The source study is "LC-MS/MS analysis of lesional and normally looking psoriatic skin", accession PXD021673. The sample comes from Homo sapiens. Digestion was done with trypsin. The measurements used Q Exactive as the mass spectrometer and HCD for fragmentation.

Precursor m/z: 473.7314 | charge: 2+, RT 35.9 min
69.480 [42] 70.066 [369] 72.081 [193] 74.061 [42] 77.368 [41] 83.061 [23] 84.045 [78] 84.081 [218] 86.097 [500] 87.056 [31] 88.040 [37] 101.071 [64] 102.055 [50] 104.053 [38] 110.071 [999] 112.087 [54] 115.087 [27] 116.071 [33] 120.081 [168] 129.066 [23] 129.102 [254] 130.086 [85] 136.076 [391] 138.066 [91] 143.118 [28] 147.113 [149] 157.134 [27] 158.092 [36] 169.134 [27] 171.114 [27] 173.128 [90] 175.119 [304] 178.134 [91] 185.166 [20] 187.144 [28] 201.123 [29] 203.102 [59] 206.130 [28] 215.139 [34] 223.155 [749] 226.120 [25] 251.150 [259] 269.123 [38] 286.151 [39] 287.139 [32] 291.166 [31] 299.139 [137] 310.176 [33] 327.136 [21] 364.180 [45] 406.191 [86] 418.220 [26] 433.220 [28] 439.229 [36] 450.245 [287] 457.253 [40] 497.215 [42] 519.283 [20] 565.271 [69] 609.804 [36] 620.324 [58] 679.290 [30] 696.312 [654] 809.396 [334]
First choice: HIMDFQR (almost certain, 99%)
Mods: none
Formula: C41H63N13O11S
Calculated monoisotopic mass: 945.4491 Da
Precursor error: -0.9 ppm
Share of listed intensity explained: 60%
Organism: Homo sapiens
Specificity: one end was not made by the enzyme
Residues whose order the peaks leave open: F5-Q6
Annotated peaks: 84.045 = imm Q-NH3; 86.097 = imm L/I; 88.040 = imm D; 101.071 = imm Q; 104.053 = imm M; 110.071 = imm H; 112.087 = imm R-NH3; 120.081 = imm F; 158.092 = y1-NH3; 175.119 = y1; 223.155 = a2; 251.150 = b2; 286.151 = y2-NH3; 364.180 = b3-H2O; 433.220 = y3-NH3; 450.245 = y3; 497.215 = b4; 565.271 = y4; 679.290 = y5-NH3; 696.312 = y5; 809.396 = y6